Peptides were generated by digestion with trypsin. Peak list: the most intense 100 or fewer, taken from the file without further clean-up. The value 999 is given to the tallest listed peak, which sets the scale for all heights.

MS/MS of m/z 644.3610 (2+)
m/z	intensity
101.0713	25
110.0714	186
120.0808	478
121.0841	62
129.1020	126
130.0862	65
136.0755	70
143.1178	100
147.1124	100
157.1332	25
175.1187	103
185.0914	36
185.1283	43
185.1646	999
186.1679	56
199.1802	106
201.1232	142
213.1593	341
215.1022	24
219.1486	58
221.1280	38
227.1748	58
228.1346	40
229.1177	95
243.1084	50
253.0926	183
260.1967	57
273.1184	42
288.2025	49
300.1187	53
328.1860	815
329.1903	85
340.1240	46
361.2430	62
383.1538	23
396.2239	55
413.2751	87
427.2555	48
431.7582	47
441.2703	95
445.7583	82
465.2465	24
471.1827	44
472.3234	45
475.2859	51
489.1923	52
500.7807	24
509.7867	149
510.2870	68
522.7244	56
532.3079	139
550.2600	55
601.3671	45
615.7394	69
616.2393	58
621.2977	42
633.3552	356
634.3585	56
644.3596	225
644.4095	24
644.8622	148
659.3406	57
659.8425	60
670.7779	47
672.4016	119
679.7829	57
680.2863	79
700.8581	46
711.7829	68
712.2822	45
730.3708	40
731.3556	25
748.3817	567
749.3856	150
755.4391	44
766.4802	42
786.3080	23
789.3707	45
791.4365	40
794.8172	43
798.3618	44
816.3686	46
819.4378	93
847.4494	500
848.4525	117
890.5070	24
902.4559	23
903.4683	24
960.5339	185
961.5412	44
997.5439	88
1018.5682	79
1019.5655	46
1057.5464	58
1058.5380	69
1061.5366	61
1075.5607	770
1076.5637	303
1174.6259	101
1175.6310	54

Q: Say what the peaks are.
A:
ion	m/z
a2	185.1646
b3	328.1860
y10	1075.5607
y7	748.3817
y8	847.4494
y6	633.3552
b2	213.1593
y10 M+1	1076.5637
precursor++	644.3596
y9	960.5339
y7 M+1	749.3856
precursor++ M+1	644.8622
DL-CO internal	201.1232
y5	532.3079
y1-H2O	129.1020
y8 M+1	848.4525
y11	1174.6259
y1	147.1124
DL internal	229.1177
b4	441.2703
a4	413.2751
b3 M+1	329.1903
y10-NH3	1058.5380
y1-NH3	130.0862
y3	361.2430
y10-H2O	1057.5464
y2	260.1967
y6 M+1	634.3585
a2 M+1	186.1679
y11 M+1	1175.6310
y4	475.2859
VDLV internal	427.2555
y9 M+1	961.5412
TGN internal	273.1184
y7-H2O	730.3708
y7-NH3	731.3556
VD internal	215.1022

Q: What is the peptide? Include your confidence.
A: IVDLVDTGNTLK
How sure: very high, 99%
Close rivals: none

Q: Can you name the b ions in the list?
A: b2, b3 and b4.